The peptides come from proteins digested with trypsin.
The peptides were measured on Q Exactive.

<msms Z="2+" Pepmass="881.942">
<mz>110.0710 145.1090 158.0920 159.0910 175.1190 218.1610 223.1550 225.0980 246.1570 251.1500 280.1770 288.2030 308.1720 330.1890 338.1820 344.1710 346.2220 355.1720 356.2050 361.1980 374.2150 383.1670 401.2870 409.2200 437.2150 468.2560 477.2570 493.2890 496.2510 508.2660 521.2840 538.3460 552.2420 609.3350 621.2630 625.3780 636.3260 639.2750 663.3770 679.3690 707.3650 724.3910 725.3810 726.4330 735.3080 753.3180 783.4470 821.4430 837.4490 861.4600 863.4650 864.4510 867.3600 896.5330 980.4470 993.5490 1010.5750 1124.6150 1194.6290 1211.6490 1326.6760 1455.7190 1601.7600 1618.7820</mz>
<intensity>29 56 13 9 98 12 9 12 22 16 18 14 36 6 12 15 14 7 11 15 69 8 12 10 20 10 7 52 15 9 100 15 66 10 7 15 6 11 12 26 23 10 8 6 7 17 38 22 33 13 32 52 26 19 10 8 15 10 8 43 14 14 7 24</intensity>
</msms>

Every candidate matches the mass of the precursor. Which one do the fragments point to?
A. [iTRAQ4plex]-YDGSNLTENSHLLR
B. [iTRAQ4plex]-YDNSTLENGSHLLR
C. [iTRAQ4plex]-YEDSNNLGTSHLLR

Answer: C, [iTRAQ4plex]-YEDSNNLGTSHLLR.

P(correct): 99%
Peak identities: 110.07 = immonium H, 145.11 = whole tag, 158.09 = y1-NH3, 175.12 = y1, 223.16 = int(HL-CO), 225.10 = int(SH), 251.15 = int(HL), 280.18 = a1, 288.20 = y2, 308.17 = b1, 338.18 = int(SHL), 383.17 = int(GTSH), 401.29 = y3, 409.22 = a2, 437.22 = b2, 538.35 = y4, 552.24 = b3, 621.26 = b4-H2O, 625.38 = y5, 639.28 = b4, 726.43 = y6, 735.31 = b5-H2O, 753.32 = b5, 783.45 = y7, 867.36 = b6, 896.53 = y8, 980.45 = b7, 993.55 = y9-NH3, 1010.58 = y9, 1124.62 = y10, 1194.63 = y11-NH3, 1211.65 = y11, 1326.68 = y12, 1455.72 = y13